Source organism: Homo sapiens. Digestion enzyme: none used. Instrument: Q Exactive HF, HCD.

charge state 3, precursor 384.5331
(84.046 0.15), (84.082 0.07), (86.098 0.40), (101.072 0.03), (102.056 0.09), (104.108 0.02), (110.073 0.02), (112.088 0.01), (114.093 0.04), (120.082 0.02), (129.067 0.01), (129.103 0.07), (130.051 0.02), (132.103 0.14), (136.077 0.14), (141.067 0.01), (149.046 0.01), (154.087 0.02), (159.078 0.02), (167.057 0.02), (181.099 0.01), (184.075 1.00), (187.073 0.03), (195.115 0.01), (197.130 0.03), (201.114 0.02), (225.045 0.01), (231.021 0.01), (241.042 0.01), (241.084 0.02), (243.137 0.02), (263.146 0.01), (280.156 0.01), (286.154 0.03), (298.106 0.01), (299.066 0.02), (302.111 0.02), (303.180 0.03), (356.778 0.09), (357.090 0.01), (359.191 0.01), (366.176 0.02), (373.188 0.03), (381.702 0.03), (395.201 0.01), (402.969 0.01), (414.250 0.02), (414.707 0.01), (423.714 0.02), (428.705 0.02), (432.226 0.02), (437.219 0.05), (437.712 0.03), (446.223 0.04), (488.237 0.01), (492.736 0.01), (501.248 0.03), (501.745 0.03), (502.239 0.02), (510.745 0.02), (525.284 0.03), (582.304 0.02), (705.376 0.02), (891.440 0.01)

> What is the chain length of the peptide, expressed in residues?
It has 9 residues.

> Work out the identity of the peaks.
84.046 → immonium E-H2O
84.082 → immonium K-NH3
86.098 → immonium L/I
101.072 → immonium Q
102.056 → immonium E
112.088 → immonium R-NH3
114.093 → y1-H2O
132.103 → y1
136.077 → immonium Y
243.137 → y2-H2O
280.156 → b4-H2O++
286.154 → b2
373.188 → b6-NH3++
381.702 → b6++
414.250 → b3
437.219 → b7-H2O++
437.712 → b7-NH3++
446.223 → b7++
501.745 → b8-H2O++
502.239 → b8-H2O++ isotope
510.745 → b8++
705.376 → b5
891.440 → b7

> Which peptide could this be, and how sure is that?
REKYQGEEL - firm

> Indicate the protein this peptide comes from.
Mitogen-activated protein kinase kinase kinase 15 (MAP3K15, Q6ZN16), residues 255 to 263.